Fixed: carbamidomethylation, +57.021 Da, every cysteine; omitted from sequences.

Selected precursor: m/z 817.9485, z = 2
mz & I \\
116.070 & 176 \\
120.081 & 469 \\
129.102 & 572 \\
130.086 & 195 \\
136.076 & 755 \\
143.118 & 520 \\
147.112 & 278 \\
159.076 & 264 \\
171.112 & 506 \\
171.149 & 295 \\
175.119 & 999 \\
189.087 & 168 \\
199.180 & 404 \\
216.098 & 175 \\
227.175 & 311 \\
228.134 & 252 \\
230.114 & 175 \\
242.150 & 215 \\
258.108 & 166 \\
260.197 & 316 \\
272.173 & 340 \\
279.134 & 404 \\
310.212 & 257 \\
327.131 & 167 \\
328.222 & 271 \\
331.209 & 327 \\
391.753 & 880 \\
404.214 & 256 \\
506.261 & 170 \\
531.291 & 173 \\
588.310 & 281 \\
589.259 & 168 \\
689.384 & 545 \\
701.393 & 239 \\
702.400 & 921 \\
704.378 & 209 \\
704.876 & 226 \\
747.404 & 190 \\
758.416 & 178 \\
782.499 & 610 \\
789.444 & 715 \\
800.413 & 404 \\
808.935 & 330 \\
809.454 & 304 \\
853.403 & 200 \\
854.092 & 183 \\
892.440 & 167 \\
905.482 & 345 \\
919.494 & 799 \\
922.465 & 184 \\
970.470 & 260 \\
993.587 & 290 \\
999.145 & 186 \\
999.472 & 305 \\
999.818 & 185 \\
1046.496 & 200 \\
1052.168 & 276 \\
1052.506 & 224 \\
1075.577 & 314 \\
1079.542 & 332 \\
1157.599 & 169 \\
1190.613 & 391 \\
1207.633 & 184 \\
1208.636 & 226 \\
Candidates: {"STSSYVLDLIQRPR": "90%"}
Modified residues: none
Formula: C71H119N21O23
Mass error: +2.2 ppm
Share of listed intensity explained: 24%
Bond coverage: 6 of 13
Observed mass: 1633.882 Da
Residues whose order the peaks leave open: S1-T2, S3-D8
Assignments:
y(1) 175.119
immonium Y 136.076
y(6) 782.499
b(11)-17 1190.613
y(2) 272.173
b(10) 1079.542
precursor-18^2+ 808.935
y(8)-17 993.587
b(11) 13C 1208.636
b(8) 853.403
b(11) 1207.633
b(2) 189.087
b(3)-18 258.108

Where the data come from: Sample conditions: organism: cyanobacterial consortium (Candidatus Phormidium alkaliphilum with heterotrophic bacteria); material: cell pellet; treatment: 13C-bicarbonate (2% 13C); setting: stirred photobioreactor, 16:8 h light:dark. The sample was digested using trypsin. MS2 spectra: HCD, acquired on Q Exactive.